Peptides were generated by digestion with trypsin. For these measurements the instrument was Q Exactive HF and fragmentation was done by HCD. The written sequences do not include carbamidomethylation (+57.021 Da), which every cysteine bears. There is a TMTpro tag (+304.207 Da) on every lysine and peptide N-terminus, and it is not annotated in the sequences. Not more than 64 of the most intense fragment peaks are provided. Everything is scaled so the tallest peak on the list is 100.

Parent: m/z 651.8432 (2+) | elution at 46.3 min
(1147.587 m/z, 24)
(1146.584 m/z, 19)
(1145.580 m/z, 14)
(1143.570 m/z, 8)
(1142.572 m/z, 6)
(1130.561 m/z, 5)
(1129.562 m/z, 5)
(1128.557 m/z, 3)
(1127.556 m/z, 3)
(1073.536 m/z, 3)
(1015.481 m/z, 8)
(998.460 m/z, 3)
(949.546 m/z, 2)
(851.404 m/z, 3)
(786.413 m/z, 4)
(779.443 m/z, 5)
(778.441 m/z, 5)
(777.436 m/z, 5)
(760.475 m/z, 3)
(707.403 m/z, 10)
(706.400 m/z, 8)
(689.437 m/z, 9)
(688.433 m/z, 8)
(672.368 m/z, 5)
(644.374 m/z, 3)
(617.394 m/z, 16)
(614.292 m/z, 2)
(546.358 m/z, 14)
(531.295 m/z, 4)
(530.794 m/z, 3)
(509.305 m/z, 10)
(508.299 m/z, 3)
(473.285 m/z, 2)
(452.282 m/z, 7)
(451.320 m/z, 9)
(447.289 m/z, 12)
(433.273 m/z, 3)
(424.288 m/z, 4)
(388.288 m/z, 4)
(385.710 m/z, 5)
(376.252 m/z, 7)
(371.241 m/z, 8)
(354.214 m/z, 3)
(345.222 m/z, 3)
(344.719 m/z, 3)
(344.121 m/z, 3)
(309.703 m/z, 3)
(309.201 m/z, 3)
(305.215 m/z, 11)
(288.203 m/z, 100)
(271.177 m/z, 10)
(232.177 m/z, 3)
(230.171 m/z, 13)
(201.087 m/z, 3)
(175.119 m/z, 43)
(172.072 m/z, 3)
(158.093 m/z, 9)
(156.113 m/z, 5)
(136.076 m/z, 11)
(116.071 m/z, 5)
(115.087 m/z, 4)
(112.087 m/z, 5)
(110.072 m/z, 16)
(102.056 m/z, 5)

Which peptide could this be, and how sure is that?
#1 FGYNNDIR, probability 85%
#2 FGYNNDLR, probability 10%

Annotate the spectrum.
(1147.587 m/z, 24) [unassigned]
(1146.584 m/z, 19) [unassigned]
(1145.580 m/z, 14) [unassigned]
(1143.570 m/z, 8) [unassigned]
(1142.572 m/z, 6) [unassigned]
(1130.561 m/z, 5) [b7 2nd isotope]
(1129.562 m/z, 5) [b7 isotope]
(1128.557 m/z, 3) [b7]
(1127.556 m/z, 3) [unassigned]
(1073.536 m/z, 3) [unassigned]
(1015.481 m/z, 8) [b6]
(998.460 m/z, 3) [b6-17]
(949.546 m/z, 2) [unassigned]
(851.404 m/z, 3) [y7]
(786.413 m/z, 4) [b4]
(779.443 m/z, 5) [unassigned]
(778.441 m/z, 5) [unassigned]
(777.436 m/z, 5) [unassigned]
(760.475 m/z, 3) [unassigned]
(707.403 m/z, 10) [unassigned]
(706.400 m/z, 8) [unassigned]
(689.437 m/z, 9) [unassigned]
(688.433 m/z, 8) [unassigned]
(672.368 m/z, 5) [b3]
(644.374 m/z, 3) [a3]
(617.394 m/z, 16) [unassigned]
(614.292 m/z, 2) [y5-17]
(546.358 m/z, 14) [unassigned]
(531.295 m/z, 4) [unassigned]
(530.794 m/z, 3) [unassigned]
(509.305 m/z, 10) [b2]
(508.299 m/z, 3) [unassigned]
(473.285 m/z, 2) [unassigned]
(452.282 m/z, 7) [b1]
(451.320 m/z, 9) [unassigned]
(447.289 m/z, 12) [unassigned]
(433.273 m/z, 3) [unassigned]
(424.288 m/z, 4) [a1]
(388.288 m/z, 4) [unassigned]
(385.710 m/z, 5) [unassigned]
(376.252 m/z, 7) [unassigned]
(371.241 m/z, 8) [unassigned]
(354.214 m/z, 3) [unassigned]
(345.222 m/z, 3) [unassigned]
(344.719 m/z, 3) [unassigned]
(344.121 m/z, 3) [int(NND)]
(309.703 m/z, 3) [unassigned]
(309.201 m/z, 3) [unassigned]
(305.215 m/z, 11) [intact tag]
(288.203 m/z, 100) [y2]
(271.177 m/z, 10) [y2-17]
(232.177 m/z, 3) [unassigned]
(230.171 m/z, 13) [unassigned]
(201.087 m/z, 3) [unassigned]
(175.119 m/z, 43) [y1]
(172.072 m/z, 3) [unassigned]
(158.093 m/z, 9) [y1-17]
(156.113 m/z, 5) [unassigned]
(136.076 m/z, 11) [Imm-Y]
(116.071 m/z, 5) [unassigned]
(115.087 m/z, 4) [unassigned]
(112.087 m/z, 5) [Imm-R-17]
(110.072 m/z, 16) [unassigned]
(102.056 m/z, 5) [unassigned]
Apparently also in the isolation window: AAVAAAENGLAPTHPVR (3+), giving 371.24: y3; 447.29: b2; 508.30: y4; 546.36: b3; 617.39: b4; 688.43: b5; 706.40: y6; 777.44: y7